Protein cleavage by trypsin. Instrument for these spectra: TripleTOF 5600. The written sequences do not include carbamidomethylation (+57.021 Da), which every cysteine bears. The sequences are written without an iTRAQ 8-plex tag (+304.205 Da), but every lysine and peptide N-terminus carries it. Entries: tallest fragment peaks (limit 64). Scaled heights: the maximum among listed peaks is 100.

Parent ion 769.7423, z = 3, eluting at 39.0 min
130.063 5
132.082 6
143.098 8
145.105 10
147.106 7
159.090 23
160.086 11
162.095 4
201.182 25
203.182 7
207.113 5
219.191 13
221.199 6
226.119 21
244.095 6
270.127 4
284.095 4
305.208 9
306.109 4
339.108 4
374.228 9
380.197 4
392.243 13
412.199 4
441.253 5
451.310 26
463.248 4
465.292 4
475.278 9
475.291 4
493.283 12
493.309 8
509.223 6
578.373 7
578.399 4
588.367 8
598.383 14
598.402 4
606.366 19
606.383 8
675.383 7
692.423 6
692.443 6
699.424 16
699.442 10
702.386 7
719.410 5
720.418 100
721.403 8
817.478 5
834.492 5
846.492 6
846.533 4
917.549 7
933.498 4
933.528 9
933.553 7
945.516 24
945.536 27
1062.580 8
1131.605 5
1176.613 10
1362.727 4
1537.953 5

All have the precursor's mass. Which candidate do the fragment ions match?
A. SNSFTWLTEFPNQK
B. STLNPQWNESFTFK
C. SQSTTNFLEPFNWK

Option B, STLNPQWNESFTFK. Matches (b and y ions) = 2 for A, 14 for B and 2 for C.

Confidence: 99%
Interpreted peaks:
  159.09 imm W
  226.12 internal PQ
  392.24 b1
  451.31 y1
  465.29 a2
  475.28 b2-18
  493.28 b2
  578.37 a3
  588.37 b3-18
  598.38 y2
  606.38 b3
  692.42 a4
  699.44 y3
  720.42 b4
  817.48 b5
  846.49 y4
  933.53 y5
  945.54 b6
  1062.58 y6
  1131.61 b7
  1176.61 y7